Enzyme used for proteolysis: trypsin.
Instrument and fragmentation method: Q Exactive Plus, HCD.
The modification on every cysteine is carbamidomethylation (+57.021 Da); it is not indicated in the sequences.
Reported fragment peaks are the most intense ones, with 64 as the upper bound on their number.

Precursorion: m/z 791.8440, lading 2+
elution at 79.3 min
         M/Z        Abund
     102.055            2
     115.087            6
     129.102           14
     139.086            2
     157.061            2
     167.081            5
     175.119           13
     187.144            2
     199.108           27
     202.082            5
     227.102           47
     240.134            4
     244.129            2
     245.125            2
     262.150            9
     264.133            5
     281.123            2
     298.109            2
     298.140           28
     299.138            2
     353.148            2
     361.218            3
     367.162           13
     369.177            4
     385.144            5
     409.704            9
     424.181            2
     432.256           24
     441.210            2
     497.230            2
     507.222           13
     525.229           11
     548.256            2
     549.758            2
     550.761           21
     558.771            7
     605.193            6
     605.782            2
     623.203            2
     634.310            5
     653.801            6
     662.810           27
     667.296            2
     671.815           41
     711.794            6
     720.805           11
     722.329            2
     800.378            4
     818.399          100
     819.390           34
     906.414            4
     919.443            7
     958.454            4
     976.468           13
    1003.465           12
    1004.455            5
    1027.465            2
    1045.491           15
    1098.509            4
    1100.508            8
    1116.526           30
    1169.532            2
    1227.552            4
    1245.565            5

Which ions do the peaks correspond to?
175.119 y1
262.150 y2
361.218 y3
432.256 y4
634.310 y6
818.399 y8
409.704 y8++
919.443 y9
976.468 y10
720.805 y14++
240.134 b3
369.177 b4
245.125 y2-NH3
958.454 y10-H2O
1045.491 y11-H3PO4
1116.526 y12-H3PO4
558.771 y12-H3PO4++
1245.565 y13-H3PO4
671.815 y14-H3PO4++
711.794 y14-H2O++
115.087 a2
199.108 internal TP
227.102 internal PE
298.140 internal APE
623.203 internal PEAS[Phospho]GT
102.055 Imm-E

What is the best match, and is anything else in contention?
AAPEAS[Phospho]GTPSSDAVSR - firm